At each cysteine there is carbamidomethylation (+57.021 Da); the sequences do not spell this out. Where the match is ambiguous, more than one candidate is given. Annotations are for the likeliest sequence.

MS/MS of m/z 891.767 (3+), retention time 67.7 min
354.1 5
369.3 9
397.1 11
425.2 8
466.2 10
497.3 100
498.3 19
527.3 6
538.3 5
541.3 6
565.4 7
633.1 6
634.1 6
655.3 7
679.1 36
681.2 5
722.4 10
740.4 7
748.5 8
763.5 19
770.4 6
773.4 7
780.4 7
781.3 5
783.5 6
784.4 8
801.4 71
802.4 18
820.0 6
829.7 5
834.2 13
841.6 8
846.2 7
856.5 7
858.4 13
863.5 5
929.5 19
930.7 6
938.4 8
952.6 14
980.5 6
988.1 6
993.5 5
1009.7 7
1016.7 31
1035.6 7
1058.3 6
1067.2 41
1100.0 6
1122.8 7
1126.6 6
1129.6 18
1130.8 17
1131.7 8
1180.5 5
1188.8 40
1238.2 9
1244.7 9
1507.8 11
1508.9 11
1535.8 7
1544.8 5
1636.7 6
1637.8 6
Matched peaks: 497.3 y4, 770.4 y7, 841.6 y8, 1129.6 y10, 565.4 y10++, 938.4 y18++, 988.1 y19++, 1016.7 y20++, 1067.2 y21++, 1188.8 y23++, 1238.2 y24++, 858.4 y25+++, 541.3 b5, 1126.6 b12, 1544.8 b16, 929.5 y18-H2O++, 748.5 y22-H2O+++, 681.2 b7-H2O, 780.4 b8-H2O, 498.3 y4 isotope
ID: TPVDQTGVS(+27.99)GGVASFICQATGDPRPK [35%]; or none of these [65%]
Precursor neutral mass: 2672.279 Da

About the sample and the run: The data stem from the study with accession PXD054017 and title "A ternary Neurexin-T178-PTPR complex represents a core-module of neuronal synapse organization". Species in the dataset: Mus musculus and Rattus norvegicus. Recorded for this sample: material: brain membrane fraction; treatment: affinity purification with anti-NRX1-3; method: Orbitrap Elite, CID top10. Peptides were generated by digestion with trypsin. The peptide ions were fragmented by CID. Low-resolution MS/MS; allow 0.5 m/z on fragment masses.